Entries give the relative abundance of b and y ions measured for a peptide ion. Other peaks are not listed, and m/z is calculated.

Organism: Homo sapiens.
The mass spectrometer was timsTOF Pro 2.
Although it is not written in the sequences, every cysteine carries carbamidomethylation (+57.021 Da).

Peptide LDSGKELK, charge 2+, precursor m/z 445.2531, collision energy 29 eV
574.356 64 y_5
630.309 69 b_6
661.388 100 y_6
743.393 44 b_7
776.415 77 y_7

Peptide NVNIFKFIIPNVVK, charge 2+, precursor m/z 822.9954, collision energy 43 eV
441.246 100 b_4
556.345 71 y_5
782.513 67 y_7
929.582 31 y_8
976.561 33 b_8
1089.646 19 b_9
1186.698 8 b_10

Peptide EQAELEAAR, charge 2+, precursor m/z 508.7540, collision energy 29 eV
317.193 64 y_3
329.146 44 b_3
446.236 58 y_4
559.320 71 y_5
688.362 29 y_6
759.400 100 y_7

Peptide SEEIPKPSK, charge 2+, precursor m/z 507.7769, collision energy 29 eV
217.082 35 b_2
331.198 24 y_3
346.124 30 b_3
459.209 29 b_4
556.345 100 y_5
669.429 21 y_6
798.472 24 y_7
868.441 34 b_8
927.515 16 y_8

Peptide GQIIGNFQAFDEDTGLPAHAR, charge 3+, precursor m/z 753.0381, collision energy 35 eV
276.156 42 y_5++
299.171 43 b_3
412.255 13 b_4
454.252 38 y_4
551.305 30 y_5
583.320 28 b_6
591.281 34 y_11++
664.389 24 y_6
664.815 29 y_12++
700.334 69 y_13++
721.410 37 y_7
764.363 83 y_14++
822.458 32 y_8
837.897 53 y_15++
858.447 23 b_8
894.919 42 y_16++
923.429 35 y_17++
937.485 19 y_9
979.971 100 y_18++
1036.513 47 y_19++
1066.528 23 y_10
1076.552 18 b_10
1181.555 26 y_11
1320.622 3 b_12
1328.623 38 y_12
1399.660 32 y_13

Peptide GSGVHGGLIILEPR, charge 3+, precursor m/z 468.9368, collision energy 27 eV
401.214 64 y_3
514.298 100 y_4
567.319 57 b_12++
627.382 59 y_5
665.337 57 b_8
778.421 74 b_9
967.594 28 y_9

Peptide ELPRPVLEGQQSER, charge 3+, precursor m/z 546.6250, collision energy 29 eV
391.194 77 y_3
519.252 38 y_4
560.311 64 b_10++
647.311 38 y_5
692.409 48 b_6
698.371 100 y_12++
704.332 50 y_6
991.557 15 b_9
1142.580 87 y_10

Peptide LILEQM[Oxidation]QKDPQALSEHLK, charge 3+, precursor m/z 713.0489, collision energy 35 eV
397.256 87 y_3
469.302 59 b_4
511.785 100 y_9++
613.330 34 y_5
633.346 44 y_11++
670.848 86 b_11++
706.366 77 b_12++
726.414 90 y_6
770.893 94 y_13++
797.452 36 y_7
834.922 48 y_14++
899.444 30 y_15++
939.475 48 b_16++
955.986 34 y_16++
1000.550 42 b_8
1012.528 62 y_17++
1022.563 68 y_9
1115.577 64 b_9
1137.590 56 y_10

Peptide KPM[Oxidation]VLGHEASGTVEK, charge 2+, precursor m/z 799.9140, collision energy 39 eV
533.293 85 y_5
585.343 100 b_5
642.364 68 b_6
691.362 49 y_7
820.405 32 y_8

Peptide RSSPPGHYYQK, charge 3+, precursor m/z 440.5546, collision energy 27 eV
331.172 66 b_3
360.183 42 b_7++
369.682 65 y_5++
428.225 35 b_4
438.235 48 y_3
441.714 42 b_8++
446.719 42 y_7++
582.278 32 y_10++
582.299 40 b_6
601.298 4 y_4
719.358 23 b_7
738.357 24 y_5
795.378 36 y_6
882.422 53 b_8
892.431 100 y_7
1076.516 33 y_9

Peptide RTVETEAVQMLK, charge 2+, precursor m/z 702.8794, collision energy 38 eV
519.296 71 y_4
716.357 100 b_6
787.394 60 b_7
886.463 9 b_8
1014.521 70 b_9
1145.562 74 b_10

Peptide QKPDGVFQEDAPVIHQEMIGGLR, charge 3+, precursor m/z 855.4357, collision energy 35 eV
258.169 100 y_5++
469.241 49 b_4
577.311 61 y_10++
706.346 74 b_13++
710.890 55 y_13++
762.888 39 b_14++
903.472 58 y_8
1048.533 51 y_19++
1144.527 38 b_10
1154.573 67 y_21++

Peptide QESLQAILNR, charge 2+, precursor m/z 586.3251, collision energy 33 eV
258.108 33 b_2
345.140 50 b_3
402.246 41 y_3
515.330 41 y_4
586.283 25 b_5
586.367 100 y_5
714.426 34 y_6
827.510 31 y_7
914.542 30 y_8
1043.584 22 y_9

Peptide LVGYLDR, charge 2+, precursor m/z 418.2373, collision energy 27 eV
290.146 9 y_2
403.230 6 y_3
566.293 10 y_4
623.315 100 y_5
722.383 26 y_6